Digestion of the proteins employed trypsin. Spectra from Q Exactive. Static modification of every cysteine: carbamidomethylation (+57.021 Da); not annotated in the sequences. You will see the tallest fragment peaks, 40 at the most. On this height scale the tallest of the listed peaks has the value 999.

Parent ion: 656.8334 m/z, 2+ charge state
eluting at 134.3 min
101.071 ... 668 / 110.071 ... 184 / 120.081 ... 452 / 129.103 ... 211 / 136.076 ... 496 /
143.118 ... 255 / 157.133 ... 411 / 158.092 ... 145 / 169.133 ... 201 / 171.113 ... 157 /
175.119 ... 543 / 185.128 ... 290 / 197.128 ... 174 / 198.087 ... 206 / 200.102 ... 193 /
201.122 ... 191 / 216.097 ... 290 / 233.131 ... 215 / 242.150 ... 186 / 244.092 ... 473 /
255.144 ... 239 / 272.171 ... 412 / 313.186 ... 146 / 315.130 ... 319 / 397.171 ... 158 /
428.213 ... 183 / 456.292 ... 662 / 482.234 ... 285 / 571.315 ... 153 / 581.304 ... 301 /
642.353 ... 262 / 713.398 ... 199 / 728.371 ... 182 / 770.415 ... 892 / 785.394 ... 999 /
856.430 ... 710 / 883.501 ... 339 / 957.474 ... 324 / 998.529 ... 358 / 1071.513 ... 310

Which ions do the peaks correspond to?
101.07 (a2); 120.08 (imm F); 136.08 (imm Y); 143.12 (int GL-CO); 158.09 (y1-NH3); 171.11 (int GL); 175.12 (y1); 198.09 (int NT-H2O); 216.10 (int NT); 242.15 (b3); 482.23 (y4); 581.30 (y5); 728.37 (y6); 785.39 (y7); 856.43 (y8); 957.47 (y9); 1071.51 (y10)

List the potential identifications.
AGLNTAGFVSGYR
Match probability: 0.99
Likely interfering peptide: LAQDLGAADALPR/2 at m/z 655.86, with 185.13 (b2); 272.17 (y2); 313.19 (b3); 428.21 (b4); 456.29 (y4); 571.32 (y5); 642.35 (y6); 713.40 (y7); 770.42 (y8); 883.50 (y9); 998.53 (y10)